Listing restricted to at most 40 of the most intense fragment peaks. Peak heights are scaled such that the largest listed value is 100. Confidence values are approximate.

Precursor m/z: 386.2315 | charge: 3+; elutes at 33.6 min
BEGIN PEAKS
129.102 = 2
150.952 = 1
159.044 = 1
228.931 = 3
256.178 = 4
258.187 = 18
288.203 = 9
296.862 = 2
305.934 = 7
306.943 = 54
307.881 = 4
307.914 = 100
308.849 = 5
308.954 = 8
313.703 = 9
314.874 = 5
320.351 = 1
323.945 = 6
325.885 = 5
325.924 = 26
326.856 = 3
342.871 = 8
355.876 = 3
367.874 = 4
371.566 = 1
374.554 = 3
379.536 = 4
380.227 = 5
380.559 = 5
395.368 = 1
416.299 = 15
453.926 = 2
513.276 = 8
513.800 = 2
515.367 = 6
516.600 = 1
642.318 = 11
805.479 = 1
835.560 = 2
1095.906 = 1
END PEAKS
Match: RVQEEVKLR - firm, 99%
Chemical formula: C49H89N17O15
Precursor error: +0.2 ppm
Intensity explained: 25%
Cleavages seen: 5 of 8
Protein: CDK5 regulatory subunit-associated protein 2 (CDK5RAP2, Q96SN8)
Precursor neutral mass: 1155.673 Da
Order taken from the database: R1-V2, Q3-E4, L8-R9
Labelled peaks:
256.18,b2
258.19,y4++
288.20,y2
313.70,y5-H2O++
380.23,p-H2O+++
380.56,p-NH3+++
416.30,y3
513.28,b4
515.37,y4
642.32,b5

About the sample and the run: Sample origin: Homo sapiens. Keep in mind that nobody digested this sample with a protease before measuring it. Spectra were acquired by CID fragmentation.